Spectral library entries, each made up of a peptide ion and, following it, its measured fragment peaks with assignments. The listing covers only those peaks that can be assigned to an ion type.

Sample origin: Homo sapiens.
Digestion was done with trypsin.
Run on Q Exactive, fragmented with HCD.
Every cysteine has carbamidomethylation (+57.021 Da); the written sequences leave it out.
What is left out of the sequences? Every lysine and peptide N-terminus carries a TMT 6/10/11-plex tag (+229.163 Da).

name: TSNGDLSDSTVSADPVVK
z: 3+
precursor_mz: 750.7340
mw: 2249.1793
  m/z (Th) norm. int. Annotation
   159.076         15 internal SA
   169.133        140 internal PV-28
   173.128         39 internal LS-28
   185.055         32 internal SD-18
   187.108         20 internal VS
   197.129         84 internal PV
   201.123         34 internal LS
   203.067         58 internal SD
   213.087         14 internal DP
   230.170        282    tag ion
   274.104         30 internal SAD
   312.154         33 internal DPV
   331.217         50       b(1)
   336.236         82   y(4)(2+)
   376.276        461       y(1)
   418.250         37       b(2)
   475.344        531       y(2)
   532.293         92       b(3)
   574.412        174       y(3)
   589.314         40       b(4)
   671.465        999       y(4)
   687.320         17    b(5)-17
   704.341        856       b(5)
   786.491        112       y(5)
   817.425        301       b(6)
   857.528         36       y(6)
   904.458        129       b(7)
   944.560         89       y(7)
  1001.477         16    b(8)-18
  1019.484        248       b(8)
  1088.501         76    b(9)-18
  1106.517         87       b(9)
  1189.549        190   b(10)-18
  1207.566         48      b(10)
  1579.714         34      b(14)
$$$$
Confidence: 99%

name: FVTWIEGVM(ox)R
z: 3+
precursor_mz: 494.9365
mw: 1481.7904
  m/z (Th) norm. int. Annotation
   120.081         62      Imm-F
   158.092         66    y(1)-17
   159.091        781      Imm-W
   175.119        212       y(1)
   187.072         62 internal EG
   215.139         45 internal IE-28
   230.170        323    tag ion
   243.133         48 internal IE
   258.156        113    y(2)-64
   286.139         41 internal EGV
   300.155         30 internal IEG
   305.127         26    y(2)-17
   322.153         61       y(2)
   349.243        165       a(1)
   357.223         64    y(3)-64
   377.238        576       b(1)
   414.245        692    y(4)-64
   421.222         29       y(3)
   448.311        158       a(2)
   476.306        629       b(2)
   478.243        242       y(4)
   543.288        962    y(5)-64
   549.359        121       a(3)
   559.343        462    b(3)-18
   577.354        999       b(3)
   589.275         43    y(5)-18
   607.286        277       y(5)
   656.371        265    y(6)-64
   720.365         54       y(6)
   735.438        180       a(4)
   745.423        146    b(4)-18
   763.432        241       b(4)
   842.452         27    y(7)-64
$$$$
Confidence: 99%

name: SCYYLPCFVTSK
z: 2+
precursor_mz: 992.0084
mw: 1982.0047
  m/z (Th) norm. int. Annotation
   120.081         44      Imm-F
   136.076         54      Imm-Y
   230.096         51 internal PC-28
   230.170        659    tag ion
   258.090        155 internal PC
   289.207         71       a(1)
   296.106         32 internal CY-28
   317.202        165       b(1)
   324.101         54 internal CY
   376.275        273       y(1)
   405.158        149 internal PCF
   449.237        142       a(2)
   459.222         36    b(2)-18
   463.307        271       y(2)
   477.232        392       b(2)
   487.164         41 internal CYY
   504.226         63 internal PCFV
   564.355        353       y(3)
   612.300        395       a(3)
   640.295        649       b(3)
   663.423        128       y(4)
   775.364        430       a(4)
   785.348         25    b(4)-18
   803.358        999       b(4)
   810.490        132       y(5)
   888.448        171       a(5)
   916.443        602       b(5)
   970.521         73       y(6)
   983.004         36 precursor-18(2+)
  1049.567         33    y(7)-18
  1067.574        816       y(7)
  1145.530         38       a(7)
  1173.530         52       b(7)
  1180.658        128       y(8)
  1292.597         30       a(8)
  1320.598         51       b(8)
  1343.716         52       y(9)
  1419.666         30       b(9)
  1506.789         36      y(10)
$$$$
Confidence: 99%

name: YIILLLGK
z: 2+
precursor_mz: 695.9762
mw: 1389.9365
  m/z (Th) norm. int. Annotation
   136.076         37      Imm-Y
   199.181         18 internal II-28
   227.176         31 internal II
   230.171        999    tag ion
   340.261         75 internal IIL
   365.239        231       a(1)
   376.277        280       y(1)
   393.234        673       b(1)
   433.298        380       y(2)
   478.322        154       a(2)
   506.318        537       b(2)
   546.383        375       y(3)
   591.407         31       a(3)
   619.403        519       b(3)
   659.466        314       y(4)
   732.487        476       b(4)
   772.551        301       y(5)
   845.569        258       b(5)
   885.636        189       y(6)
   958.649         71       b(6)
   998.718        110       y(7)
$$$$
Confidence: 99%